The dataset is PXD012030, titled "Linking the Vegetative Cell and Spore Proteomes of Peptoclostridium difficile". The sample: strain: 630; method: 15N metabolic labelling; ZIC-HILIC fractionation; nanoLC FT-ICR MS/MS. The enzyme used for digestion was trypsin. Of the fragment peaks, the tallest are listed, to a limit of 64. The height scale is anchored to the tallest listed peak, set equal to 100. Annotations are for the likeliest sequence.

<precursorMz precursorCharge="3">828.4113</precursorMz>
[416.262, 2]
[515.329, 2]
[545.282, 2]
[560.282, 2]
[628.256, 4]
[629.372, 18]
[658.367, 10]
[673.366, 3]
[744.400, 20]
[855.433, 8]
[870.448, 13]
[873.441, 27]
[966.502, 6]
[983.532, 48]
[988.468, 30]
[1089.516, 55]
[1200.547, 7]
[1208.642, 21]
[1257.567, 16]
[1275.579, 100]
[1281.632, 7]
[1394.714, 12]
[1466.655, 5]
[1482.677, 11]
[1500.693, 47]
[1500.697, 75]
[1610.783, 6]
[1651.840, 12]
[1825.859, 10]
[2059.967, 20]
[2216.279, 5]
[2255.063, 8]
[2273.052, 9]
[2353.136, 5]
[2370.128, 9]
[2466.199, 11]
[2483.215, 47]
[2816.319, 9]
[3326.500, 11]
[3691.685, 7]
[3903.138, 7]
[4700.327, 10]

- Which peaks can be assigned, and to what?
  * 416.262 = y3
* 515.329 = y4
* 629.372 = y5
* 744.400 = y6
* 873.441 = y7
* 988.468 = y8
* 1089.516 = y9
* 1275.579 = y11
* 1500.693 = y13
* 1825.859 = y16
* 2059.967 = y18
* 2370.128 = y21
* 658.367 = b6
* 983.532 = b9
* 1208.642 = b11
* 1394.714 = b13
* 1610.783 = b15
* 855.433 = y7-H2O
* 1200.547 = y10-H2O
* 1257.567 = y11-H2O
* 1482.677 = y13-H2O
* 2255.063 = y20-H2O
* 966.502 = b9-NH3
* 2483.215 = prec
* 545.282 = int. PNVPH
* 560.282 = int. PHPEV
* 628.256 = int. PQGETD

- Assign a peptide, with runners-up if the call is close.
  IPNVPHPEVPQGETDEDNVQIR
Match confidence: firm

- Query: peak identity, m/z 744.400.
  The ion y6 accounts for m/z 744.400: the last 6 residues (DNVQIR), charge 1+.

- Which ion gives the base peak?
  What appears at m/z 1275.579 is y11, namely the last 11 residues (GETDEDNVQIR), charge 1+.

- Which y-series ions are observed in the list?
  y3, y4, y5, y6, y7, y8, y9, y11, y13, y16, y18 and y21.

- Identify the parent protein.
  Serine--tRNA ligase (serS1, Q18C97), residues 104 to 125.